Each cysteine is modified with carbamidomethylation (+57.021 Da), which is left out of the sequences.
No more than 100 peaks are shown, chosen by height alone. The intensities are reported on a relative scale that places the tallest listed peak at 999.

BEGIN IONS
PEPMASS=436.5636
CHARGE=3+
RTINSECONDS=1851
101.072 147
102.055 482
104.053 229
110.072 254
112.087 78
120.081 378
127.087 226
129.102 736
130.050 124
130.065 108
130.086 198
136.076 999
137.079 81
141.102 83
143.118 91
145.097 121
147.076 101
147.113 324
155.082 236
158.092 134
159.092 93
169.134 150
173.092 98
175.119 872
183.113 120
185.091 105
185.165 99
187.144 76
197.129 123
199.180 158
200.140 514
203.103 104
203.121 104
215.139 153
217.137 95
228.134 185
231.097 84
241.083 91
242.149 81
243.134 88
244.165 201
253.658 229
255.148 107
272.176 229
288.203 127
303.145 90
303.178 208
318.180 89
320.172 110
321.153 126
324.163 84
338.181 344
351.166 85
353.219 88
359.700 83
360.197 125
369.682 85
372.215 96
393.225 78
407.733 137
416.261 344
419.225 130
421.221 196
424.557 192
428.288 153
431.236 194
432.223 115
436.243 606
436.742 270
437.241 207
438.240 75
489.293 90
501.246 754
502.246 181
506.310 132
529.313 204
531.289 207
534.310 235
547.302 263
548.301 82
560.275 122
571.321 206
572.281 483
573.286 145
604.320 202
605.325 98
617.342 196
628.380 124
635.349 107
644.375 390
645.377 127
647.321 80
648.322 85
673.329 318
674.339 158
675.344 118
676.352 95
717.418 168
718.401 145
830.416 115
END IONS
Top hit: YRTITTAYYR
Conf.: 99%
Other candidates: none
Modifications: none; Mass error: +1.5 ppm; Explained intensity: 30%; Cleavages seen: 8 of 9; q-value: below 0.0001
Annotation:
Imm-R-NH3: 112.087
Imm-Y: 136.076
Imm-Y M+1: 137.079
y1-NH3: 158.092
y1: 175.119
b2-NH3: 303.145
b5++: 318.180
b2: 320.172
y2-NH3: 321.153
y2: 338.181
b6-H2O++: 359.700
a3: 393.225
b3: 421.221
y3: 501.246
y3 M+1: 502.246
a4: 506.310
b4: 534.310
y4: 572.281
y4 M+1: 573.286
b5-H2O: 617.342
b5: 635.349
y5: 673.329

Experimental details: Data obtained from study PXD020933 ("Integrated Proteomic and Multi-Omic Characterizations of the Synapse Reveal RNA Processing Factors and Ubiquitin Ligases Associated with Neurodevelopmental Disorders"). Species listed for the study: Homo sapiens and Mus musculus. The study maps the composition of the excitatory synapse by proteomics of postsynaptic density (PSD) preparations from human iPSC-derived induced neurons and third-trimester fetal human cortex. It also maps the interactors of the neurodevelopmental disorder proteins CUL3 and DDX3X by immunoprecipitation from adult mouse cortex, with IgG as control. Experimental condition: strain: hiPSC-derived induced neurons; material: induced neurons; time: 3 weeks; extract: postsynaptic density fraction. Proteins were subjected to digestion with trypsin. Spectra were acquired by HCD fragmentation; the instrument was Q Exactive.